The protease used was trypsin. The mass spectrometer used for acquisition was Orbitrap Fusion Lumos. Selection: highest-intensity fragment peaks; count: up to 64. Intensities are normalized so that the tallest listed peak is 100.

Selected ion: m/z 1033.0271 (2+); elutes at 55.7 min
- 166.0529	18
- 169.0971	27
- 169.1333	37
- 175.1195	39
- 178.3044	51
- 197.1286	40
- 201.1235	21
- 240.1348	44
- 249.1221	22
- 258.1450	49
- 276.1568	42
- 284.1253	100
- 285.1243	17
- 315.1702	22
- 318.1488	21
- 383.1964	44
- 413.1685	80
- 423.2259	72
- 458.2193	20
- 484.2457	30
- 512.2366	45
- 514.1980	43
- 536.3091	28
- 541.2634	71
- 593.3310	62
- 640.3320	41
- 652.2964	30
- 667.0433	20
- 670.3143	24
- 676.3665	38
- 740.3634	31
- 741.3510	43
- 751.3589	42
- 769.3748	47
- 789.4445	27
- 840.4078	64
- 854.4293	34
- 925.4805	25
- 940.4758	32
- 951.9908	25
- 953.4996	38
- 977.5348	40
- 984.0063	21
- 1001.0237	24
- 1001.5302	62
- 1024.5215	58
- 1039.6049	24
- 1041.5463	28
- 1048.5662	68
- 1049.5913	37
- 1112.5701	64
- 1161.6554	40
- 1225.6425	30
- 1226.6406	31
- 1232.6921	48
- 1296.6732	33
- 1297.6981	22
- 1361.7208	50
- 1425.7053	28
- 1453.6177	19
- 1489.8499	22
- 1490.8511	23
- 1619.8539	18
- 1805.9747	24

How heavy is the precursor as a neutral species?
It comes to 2064.040 Da, via (m/z − 1.00728) × 2.

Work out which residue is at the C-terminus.
That is lysine (K).

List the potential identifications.
VPADEKEALATSLM[+15.9949]GIFEK
Match confidence: 90%
Other candidates: nothing close

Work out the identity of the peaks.
276.1568 = y(2); 423.2259 = y(3); 536.3091 = y(4); 593.3310 = y(5); 740.3634 = y(6); 940.4758 = y(8); 1041.5463 = y(9); 1112.5701 = y(10); 1225.6425 = y(11); 1296.6732 = y(12); 1425.7053 = y(13); 197.1286 = b(2); 383.1964 = b(4); 512.2366 = b(5); 640.3320 = b(6); 769.3748 = b(7); 840.4078 = b(8); 953.4996 = b(9); 1024.5215 = b(10); 258.1450 = y(2)-H2O; 676.3665 = y(6)-CH4SO; 977.5348 = y(9)-CH4SO; 1048.5662 = y(10)-CH4SO; 1161.6554 = y(11)-CH4SO; 1232.6921 = y(12)-CH4SO; 751.3589 = b(7)-H2O; 169.1333 = a(2); 284.1253 = int(PAD); 318.1488 = int(LM[+15.9949]G); 413.1685 = int(PADE); 541.2634 = int(PADEK); 1226.6406 = y(11) iso1

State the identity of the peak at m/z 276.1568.
m/z 276.1568, ion y(2), the last 2 residues (EK), charge 1+.

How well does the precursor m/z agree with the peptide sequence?
The expected m/z is 1033.0297, making the error -2.5 ppm.

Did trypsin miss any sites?
Missed after K6; count 1.

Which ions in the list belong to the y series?
y2, y3, y4, y5, y6, y8, y9, y10, y11, y12 and y13.